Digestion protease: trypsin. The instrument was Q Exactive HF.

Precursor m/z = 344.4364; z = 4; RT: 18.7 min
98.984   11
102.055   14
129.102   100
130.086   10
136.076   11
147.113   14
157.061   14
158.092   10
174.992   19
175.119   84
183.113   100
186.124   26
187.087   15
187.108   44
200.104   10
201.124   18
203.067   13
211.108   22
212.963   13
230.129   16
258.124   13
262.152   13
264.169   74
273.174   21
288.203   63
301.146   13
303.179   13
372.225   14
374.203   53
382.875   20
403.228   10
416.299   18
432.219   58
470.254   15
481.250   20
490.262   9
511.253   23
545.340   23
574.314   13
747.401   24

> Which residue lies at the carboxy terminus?
Arginine, written R.

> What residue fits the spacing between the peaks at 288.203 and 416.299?
Delta = 128.096; match: lysine (K) (residue mass 128.095).

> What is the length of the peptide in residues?
12 residues in total.

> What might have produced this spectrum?
1) EVGKDVSDEKLR, probability 99%

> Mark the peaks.
a1 102.055
y1-NH3 158.092
y1 175.119
internal GK 186.124
internal VS 187.108
a2 201.124
internal SD 203.067
b2-H2O 211.108
y4-H2O²⁺ 264.169
y4²⁺ 273.174
y2 288.203
y6²⁺ 374.203
y10³⁺ 382.875
y3 416.299
y8²⁺ 481.250
b5-H2O 511.253
y4 545.340
y6 747.401

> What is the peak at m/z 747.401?
Peak at m/z 747.401, assigned y6: the last 6 residues (SDEKLR), charge 1+.

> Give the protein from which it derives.
Citrate synthase, mitochondrial (CS, Q29RK1), residues 318 to 329.